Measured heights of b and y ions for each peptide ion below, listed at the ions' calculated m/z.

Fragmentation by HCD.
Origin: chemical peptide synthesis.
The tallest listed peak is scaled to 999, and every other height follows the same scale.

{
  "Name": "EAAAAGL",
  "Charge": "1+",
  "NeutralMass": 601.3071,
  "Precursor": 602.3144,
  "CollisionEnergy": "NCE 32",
  "mass": [132.102,189.123,201.087,260.160,272.124,331.198,343.161,402.235,414.198,471.220],
  "I": [90,340,390,220,999,140,779,60,190,100],
  "ion": ["y1","y2","b2","y3","b3","y4","b4","y5","b5","b6"]
}

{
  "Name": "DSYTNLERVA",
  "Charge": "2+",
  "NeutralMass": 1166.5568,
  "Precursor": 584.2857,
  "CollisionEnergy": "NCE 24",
  "mass": [189.123,203.066,345.224,351.201,366.130,401.725,467.177,474.267,483.256,490.228,526.772,539.762,581.220,587.351,694.304,701.394,802.442,823.347,965.505,979.448,1078.516],
  "I": [150,180,290,20,160,70,270,819,440,569,30,110,50,430,130,779,999,30,220,230,20],
  "ion": ["y2","b2","y3","y6++","b3","y7++","b4","y4","y8++","b8++","y9++","b9++","b5","y5","b6","y6","y7","b7","y8","b8","b9"]
}

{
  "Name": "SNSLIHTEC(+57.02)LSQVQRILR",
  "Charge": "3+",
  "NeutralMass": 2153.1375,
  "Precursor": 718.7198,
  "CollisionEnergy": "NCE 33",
  "mass": [175.119,202.082,288.203,289.114,402.198,636.864,701.385,751.909,820.438,876.981,933.523,977.039],
  "I": [190,160,20,200,80,70,200,390,999,420,90,160],
  "ion": ["y1","b2","y2","b3","b4","y10++","y11++","y12++","y13++","y14++","y15++","y16++"]
}

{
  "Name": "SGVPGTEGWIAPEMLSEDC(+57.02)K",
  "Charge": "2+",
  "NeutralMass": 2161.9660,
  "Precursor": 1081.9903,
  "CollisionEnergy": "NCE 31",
  "mass": [147.113,244.129,307.143,422.170,551.213,638.245,685.315,751.329,871.394,882.370,883.392,960.429,984.479,1009.964,1011.412,1055.516,1108.465,1179.502,1292.586,1478.665,1535.687,1664.729],
  "I": [40,30,250,90,80,270,10,120,90,110,20,899,80,20,20,60,999,759,330,70,140,10],
  "ion": ["y1","b3","y2","y3","y4","y5","b8","y6","b9","y7","y15++","y17++","b10","y18++","y8","b11","y9","y10","y11","y12","y13","y14"]
}

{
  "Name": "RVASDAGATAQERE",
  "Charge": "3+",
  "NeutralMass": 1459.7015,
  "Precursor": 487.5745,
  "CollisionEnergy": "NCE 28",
  "mass": [148.060,256.177,265.140,281.135,300.659,304.162,316.654,327.214,329.169,364.688,367.177,402.696,414.246,415.212,433.204,450.730,529.273,561.263,600.310,632.300,657.331,728.369,733.348,804.385,829.416,861.406,900.453],
  "I": [30,10,20,70,150,80,110,30,180,110,210,30,20,220,310,10,599,909,270,739,999,589,619,70,90,70,30],
  "ion": ["y1","b2","b5++","y4++","b6++","y2","y5++","b3","b7++","b8++","y6++","y7++","b4","b9++","y3","b10++","b5","y4","b6","y5","b7","b8","y6","y7","b9","y8","b10"]
}

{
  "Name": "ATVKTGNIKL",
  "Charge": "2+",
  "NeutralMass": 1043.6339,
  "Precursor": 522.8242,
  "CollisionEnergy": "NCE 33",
  "mass": [132.102,173.092,260.197,373.281,387.248,436.782,457.277,487.306,501.303,544.345,558.325,645.393,672.367,773.488,785.452,872.556],
  "I": [322,422,999,89,233,100,200,222,166,211,89,677,777,877,833,400],
  "ion": ["y1","b2","y2","y3","y7++","y8++","b9++","y9++","b5","y5","b6","y6","b7","y7","b8","y8"]
}

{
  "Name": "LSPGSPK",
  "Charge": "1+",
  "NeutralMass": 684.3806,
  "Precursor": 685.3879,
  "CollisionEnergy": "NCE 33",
  "mass": [147.113,201.123,244.166,331.198,355.198,388.219,442.230,485.272,572.304],
  "I": [70,10,559,110,10,40,40,999,120],
  "ion": ["y1","b2","y2","y3","b4","y4","b5","y5","y6"]
}